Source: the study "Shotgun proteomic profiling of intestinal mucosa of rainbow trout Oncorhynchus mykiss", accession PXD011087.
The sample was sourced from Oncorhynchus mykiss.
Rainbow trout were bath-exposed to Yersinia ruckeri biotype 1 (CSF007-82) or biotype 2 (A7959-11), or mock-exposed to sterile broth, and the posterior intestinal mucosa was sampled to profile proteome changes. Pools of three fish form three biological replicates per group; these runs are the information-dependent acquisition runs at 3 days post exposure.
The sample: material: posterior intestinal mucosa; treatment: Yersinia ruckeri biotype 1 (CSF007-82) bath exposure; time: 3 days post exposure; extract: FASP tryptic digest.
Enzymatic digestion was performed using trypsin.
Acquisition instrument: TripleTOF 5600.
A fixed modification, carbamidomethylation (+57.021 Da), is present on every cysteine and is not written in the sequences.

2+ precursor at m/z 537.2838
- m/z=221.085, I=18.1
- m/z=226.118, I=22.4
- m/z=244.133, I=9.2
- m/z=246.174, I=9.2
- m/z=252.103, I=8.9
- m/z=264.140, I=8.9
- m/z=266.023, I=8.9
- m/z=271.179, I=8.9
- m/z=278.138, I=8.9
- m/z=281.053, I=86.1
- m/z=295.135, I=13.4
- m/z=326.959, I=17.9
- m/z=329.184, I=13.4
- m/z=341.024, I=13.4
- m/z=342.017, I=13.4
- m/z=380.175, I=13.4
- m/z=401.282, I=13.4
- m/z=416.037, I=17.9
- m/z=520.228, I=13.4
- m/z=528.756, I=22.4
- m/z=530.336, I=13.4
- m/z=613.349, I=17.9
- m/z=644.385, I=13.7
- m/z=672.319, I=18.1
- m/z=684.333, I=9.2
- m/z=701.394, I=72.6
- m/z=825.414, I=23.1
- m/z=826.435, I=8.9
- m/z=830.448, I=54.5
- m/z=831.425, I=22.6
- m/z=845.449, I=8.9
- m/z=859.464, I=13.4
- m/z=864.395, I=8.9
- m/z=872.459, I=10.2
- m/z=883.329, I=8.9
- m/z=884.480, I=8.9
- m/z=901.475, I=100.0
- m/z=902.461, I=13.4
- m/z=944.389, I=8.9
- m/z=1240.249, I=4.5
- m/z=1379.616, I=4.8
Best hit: ATAEGNELLR
Estimated confidence: very strong, 99%
Modifications: none
Calculated mass: 1072.5513 Da
Mass error: +1.6 ppm
Intensity explained: 39%
Bond coverage: 6 of 9
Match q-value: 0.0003
Order taken from the database: A1-T2, L8-R10
Explained peaks: b_3-H2O (226.118) | b_3 (244.133) | y_2-NH3 (271.179) | y_3 (401.282) | y_4 (530.336) | y_5 (644.385) | y_6 (701.394) | y_7 (830.448) | y_8 (901.475)